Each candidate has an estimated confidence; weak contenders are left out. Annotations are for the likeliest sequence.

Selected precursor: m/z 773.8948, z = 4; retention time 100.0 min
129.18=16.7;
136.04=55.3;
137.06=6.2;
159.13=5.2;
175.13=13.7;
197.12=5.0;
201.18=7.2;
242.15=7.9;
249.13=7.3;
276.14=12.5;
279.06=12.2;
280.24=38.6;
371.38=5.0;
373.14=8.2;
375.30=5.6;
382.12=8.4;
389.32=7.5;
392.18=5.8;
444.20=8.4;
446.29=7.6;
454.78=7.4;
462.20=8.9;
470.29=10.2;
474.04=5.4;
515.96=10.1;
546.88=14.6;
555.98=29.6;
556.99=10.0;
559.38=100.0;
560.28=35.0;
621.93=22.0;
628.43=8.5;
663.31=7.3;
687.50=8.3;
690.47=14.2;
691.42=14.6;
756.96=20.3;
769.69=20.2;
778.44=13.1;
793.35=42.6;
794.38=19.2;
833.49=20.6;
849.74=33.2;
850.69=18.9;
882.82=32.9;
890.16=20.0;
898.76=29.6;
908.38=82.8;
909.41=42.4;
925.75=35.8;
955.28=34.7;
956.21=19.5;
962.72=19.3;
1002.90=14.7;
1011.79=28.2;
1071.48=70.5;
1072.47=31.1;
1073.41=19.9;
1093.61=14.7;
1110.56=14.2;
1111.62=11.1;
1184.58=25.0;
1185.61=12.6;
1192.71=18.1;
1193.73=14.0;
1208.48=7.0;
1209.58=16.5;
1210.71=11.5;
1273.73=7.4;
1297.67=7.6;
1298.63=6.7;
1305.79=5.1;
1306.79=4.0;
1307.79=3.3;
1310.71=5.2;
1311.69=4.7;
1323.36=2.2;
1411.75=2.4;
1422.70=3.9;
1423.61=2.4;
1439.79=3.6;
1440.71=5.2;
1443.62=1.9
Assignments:
y1 +R	175.13
y2 +T	276.14
y3 +W	462.20
y4 +P	559.38
y4^2	280.24
y5 +M	690.47
y6 +C	793.35
y7 +D	908.38
y8 +Y	1071.48
y9 +L	1184.58
y10 +L	1297.67
b2^2 +QQ	129.18
b9	1110.56
b10 +V	1209.58
b11 +T	1310.71
b12 +E	1439.79
b15^2 +KDL	898.76
b16^2 +L	955.28
b17^2 +L	1011.79
y3-H2O	444.20
b6-NH3	778.44
b10-NH3	1192.71
b12-NH3	1422.70
parent-H2O^4	769.69
immonium Y	136.04
immonium W	159.13
y4 iso1	560.28
y6 iso1	794.38
y7 iso1	909.41
y8 iso1	1072.47
b9 iso1	1111.62
y9 iso1	1185.61
b10-NH3 iso1	1193.73
b10 iso1	1210.71
y10 iso1	1298.63
b11 iso1	1311.69
b12-NH3 iso1	1423.61
Potential peptides:
#1 QQWRPVLMAVTEKDLLLYDCMPWTR, 99%
Precursor mass error: +1.8 ppm | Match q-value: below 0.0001 | From protein: Beta-2-syntrophin (Sntb2, Q61235) | Residues: 323-347 | Order taken from the database: W3-A9, K13-L15

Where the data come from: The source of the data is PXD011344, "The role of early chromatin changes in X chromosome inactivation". Biological source: Mus musculus. The sample: strain: TX1072 female embryonic stem cell line or derived clone; material: embryonic stem cell nuclear extract; extract: anti-FLAG immunoprecipitation, on-bead digest. The digest was prepared with trypsin. Note that the data were acquired on Orbitrap Fusion with HCD fragmentation. Low-resolution MS/MS; allow 0.5 m/z on fragment masses.